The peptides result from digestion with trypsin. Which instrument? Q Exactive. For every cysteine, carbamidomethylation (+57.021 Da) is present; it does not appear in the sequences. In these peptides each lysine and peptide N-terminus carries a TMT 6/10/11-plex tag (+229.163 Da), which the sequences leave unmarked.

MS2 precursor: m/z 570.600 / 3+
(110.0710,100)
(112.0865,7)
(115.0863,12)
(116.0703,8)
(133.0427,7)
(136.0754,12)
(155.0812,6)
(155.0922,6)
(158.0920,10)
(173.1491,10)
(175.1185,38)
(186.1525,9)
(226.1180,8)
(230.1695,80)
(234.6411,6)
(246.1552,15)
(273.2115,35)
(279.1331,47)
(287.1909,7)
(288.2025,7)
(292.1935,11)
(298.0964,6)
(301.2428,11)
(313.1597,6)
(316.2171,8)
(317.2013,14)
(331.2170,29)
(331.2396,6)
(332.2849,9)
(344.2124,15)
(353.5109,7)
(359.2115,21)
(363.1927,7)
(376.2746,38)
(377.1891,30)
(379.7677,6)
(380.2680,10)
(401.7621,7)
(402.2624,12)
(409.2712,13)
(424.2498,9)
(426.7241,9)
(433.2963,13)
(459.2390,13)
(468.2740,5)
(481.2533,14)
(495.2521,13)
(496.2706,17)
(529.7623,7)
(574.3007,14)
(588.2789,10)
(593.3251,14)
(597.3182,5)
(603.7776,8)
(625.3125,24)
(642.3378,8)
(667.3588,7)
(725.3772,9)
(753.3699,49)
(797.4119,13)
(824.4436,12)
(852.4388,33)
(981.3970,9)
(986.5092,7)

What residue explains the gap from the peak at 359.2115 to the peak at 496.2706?
For a gap of 137.0591, the match is histidine (H), with residue mass 137.0589.

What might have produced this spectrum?
EHEQVHCGPQPY - 0.99

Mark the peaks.
279.13 y2; 359.21 b1; 496.27 b2; 625.31 b3; 313.16 b3++; 753.37 b4; 377.19 b4++; 852.44 b5; 426.72 b5++; 495.25 b6++; 603.78 b8++; 331.22 a1; 468.27 a2; 597.32 a3; 725.38 a4; 824.44 a5; 155.08 internal GP; 226.12 internal PQ; 298.10 internal HC; 110.07 Imm-H; 133.04 Imm-C(cam); 136.08 Imm-Y; 230.17 cleaved tag

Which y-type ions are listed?
y2.

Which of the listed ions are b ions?
b1, b2, b3, b4, b5, b6 and b8.

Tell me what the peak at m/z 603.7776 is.
Ion b8++ is the peak at m/z 603.7776: the first 8 residues (EHEQVHCG), charge 2+.